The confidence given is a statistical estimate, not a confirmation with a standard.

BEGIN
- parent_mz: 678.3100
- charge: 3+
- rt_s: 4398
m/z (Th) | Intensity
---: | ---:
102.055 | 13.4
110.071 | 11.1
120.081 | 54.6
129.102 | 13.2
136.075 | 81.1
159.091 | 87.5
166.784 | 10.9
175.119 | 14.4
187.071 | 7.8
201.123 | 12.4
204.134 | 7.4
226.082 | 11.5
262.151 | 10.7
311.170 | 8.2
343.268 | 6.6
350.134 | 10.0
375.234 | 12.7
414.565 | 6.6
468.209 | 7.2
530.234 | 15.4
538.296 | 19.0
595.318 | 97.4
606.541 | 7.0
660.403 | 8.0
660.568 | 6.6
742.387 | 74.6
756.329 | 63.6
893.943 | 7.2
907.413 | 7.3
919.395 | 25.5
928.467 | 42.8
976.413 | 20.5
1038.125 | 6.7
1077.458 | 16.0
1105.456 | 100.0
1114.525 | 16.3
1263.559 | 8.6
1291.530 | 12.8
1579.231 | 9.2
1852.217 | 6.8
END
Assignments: {"1105.456": "b9", "595.318": "y5", "159.091": "imm W", "136.075": "imm Y", "742.387": "y6", "756.329": "b6", "120.081": "imm F", "928.467": "y7", "919.395": "b7", "976.413": "b8", "538.296": "y4", "1114.525": "y9", "1077.458": "a9", "530.234": "b4", "175.119": "y1", "102.055": "imm E", "1291.530": "b10", "375.234": "y3", "201.123": "int. LS", "262.151": "y2", "350.134": "int. EYG", "187.071": "int. GE"}
Candidates:
1. [Gln->pyro-Glu]-QFRDPEYGEWFGYLSR | 0.99
Elemental formula: C96H125N23O27; Monoisotopic mass: 2031.9115 Da; Precursor mass error: -1.6 ppm; Taxon: Homo sapiens; Observed mass: 2031.908 Da; Order not fixed by the main ion series: Q1-D4, P5-E6

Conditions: The sample was taken from Homo sapiens. Experimental condition: clinical group: histologically normal; time: adult; material: kidney; extract: SDS-PAGE gel protein fractionation; method: gel fractionation, LTQ Orbitrap Velos; fraction: 21. Digest: trypsin. Fragmentation: HCD.